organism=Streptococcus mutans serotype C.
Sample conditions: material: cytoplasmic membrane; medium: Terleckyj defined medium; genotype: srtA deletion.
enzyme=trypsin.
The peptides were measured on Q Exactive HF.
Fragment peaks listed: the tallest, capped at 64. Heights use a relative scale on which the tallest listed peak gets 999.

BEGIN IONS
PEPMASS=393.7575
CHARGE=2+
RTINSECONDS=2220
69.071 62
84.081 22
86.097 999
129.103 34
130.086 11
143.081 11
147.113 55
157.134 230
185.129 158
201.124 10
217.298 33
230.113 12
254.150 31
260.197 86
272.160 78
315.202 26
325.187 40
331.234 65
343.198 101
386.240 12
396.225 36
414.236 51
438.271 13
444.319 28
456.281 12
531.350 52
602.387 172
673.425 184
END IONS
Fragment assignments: y1 147.113, y2 260.197, y3 331.234, y4 444.319, y5 531.350, y6 602.387, y7 673.425, b2 185.129, b4 343.198, b5 456.281, y1-H2O 129.103, y1-NH3 130.086, b4-H2O 325.187, b5-H2O 438.271, a2 157.134, a4 315.202, int. AA 143.081, int. SL 201.124, int. AAS 230.113, int. ASL-H2O 254.150, int. ASL 272.160, imm. K-NH3 84.081, imm. L/I 86.097
Proposed peptide: IAASLALK (confidence 99%)
PTMs: none; Chemical formula: C36H67N9O10; Error: -0.8 ppm; Explained intensity: 93%; Bond coverage: 7 of 7; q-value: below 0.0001